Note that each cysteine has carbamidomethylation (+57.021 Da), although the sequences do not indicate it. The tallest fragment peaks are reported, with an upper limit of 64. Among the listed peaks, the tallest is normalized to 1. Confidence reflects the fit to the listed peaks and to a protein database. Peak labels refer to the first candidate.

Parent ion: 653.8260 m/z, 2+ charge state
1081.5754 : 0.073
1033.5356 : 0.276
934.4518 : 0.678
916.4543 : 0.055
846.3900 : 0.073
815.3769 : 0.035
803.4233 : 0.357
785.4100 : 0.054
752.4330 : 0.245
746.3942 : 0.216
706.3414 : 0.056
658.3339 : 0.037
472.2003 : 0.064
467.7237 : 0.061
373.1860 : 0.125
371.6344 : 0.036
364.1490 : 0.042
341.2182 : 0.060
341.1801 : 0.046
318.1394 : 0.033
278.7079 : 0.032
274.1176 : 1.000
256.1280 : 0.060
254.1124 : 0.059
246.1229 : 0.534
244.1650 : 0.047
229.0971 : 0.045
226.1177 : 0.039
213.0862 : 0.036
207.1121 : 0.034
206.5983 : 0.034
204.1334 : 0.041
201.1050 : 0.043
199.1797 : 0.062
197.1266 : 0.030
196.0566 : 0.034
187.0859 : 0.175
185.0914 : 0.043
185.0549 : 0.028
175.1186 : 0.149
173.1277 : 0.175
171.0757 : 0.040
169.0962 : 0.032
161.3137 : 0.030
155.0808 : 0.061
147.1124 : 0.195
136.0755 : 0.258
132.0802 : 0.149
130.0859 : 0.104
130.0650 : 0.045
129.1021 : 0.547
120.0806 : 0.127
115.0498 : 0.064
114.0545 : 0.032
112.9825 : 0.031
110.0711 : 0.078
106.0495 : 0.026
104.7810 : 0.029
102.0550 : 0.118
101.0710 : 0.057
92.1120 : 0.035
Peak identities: 147.11 = y1 +K; 803.42 = y8; 1033.54 = y10 +VM; 274.12 = b2 +SW; 373.19 = b3 +V; 129.10 = y1-H2O; 130.09 = y1-NH3; 785.41 = y8-H2O; 916.45 = y9-H2O; 246.12 = a2; 155.08 = int GP; 256.13 = int PGT; 472.20 = int PGTTD
Top hit: SWVMGPGTTDKK (confidence 0.90)
Modified residues: none; Formula: C57H91N15O18S; Share of listed intensity explained: 47%; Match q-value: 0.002; Protein match: chitin synthase (MEDL_55860, A0A8S3UN33); Position in protein: 692-703; Neutral mass: 1305.637 Da; Order not shown by the fragments: S1-W2, G5-K11

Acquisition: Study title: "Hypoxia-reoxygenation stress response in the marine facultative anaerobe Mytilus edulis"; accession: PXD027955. Sample origin: Mytilus edulis. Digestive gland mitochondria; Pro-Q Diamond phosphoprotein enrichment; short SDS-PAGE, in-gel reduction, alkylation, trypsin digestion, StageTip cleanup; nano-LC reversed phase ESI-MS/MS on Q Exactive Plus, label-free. Experimental condition: material: digestive gland mitochondria; extract: phosphoprotein enrichment; treatment: hypoxia-reoxygenation (10 min anoxia, 15 min reoxygenation). Enzyme: trypsin.